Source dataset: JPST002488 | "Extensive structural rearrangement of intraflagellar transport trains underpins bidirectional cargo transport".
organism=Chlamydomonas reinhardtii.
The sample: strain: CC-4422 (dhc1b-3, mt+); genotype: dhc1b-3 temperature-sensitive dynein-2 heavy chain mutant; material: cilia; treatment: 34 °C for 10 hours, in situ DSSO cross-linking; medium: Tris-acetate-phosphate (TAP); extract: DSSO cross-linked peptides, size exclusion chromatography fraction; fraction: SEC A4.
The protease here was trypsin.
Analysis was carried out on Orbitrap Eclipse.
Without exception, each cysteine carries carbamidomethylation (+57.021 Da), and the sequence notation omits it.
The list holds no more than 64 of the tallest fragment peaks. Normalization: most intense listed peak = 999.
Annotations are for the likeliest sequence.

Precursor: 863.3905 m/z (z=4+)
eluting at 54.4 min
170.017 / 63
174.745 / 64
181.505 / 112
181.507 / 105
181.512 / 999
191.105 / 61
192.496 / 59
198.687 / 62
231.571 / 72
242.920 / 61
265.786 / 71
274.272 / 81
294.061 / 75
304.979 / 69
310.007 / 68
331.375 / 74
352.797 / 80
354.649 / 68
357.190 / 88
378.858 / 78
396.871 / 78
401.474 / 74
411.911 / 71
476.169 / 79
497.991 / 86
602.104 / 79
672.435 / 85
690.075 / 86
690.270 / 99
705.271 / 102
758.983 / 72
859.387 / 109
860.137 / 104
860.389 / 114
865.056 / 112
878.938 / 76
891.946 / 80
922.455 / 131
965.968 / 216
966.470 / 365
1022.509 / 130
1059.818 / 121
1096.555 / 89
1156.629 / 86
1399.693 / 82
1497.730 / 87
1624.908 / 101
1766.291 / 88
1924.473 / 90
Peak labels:
878.94: y(15)^2
922.46: y(16)^2
965.97: y(17)^2
1022.51: y(18)^2
966.47: y(17)^2 isotope
Leading candidate: M(+15.99)QDGYDHSYFFISSFIDDHINFHADALTK
Probability correct: 60%
Also possible: none found
Precursor neutral mass: 3449.533 Da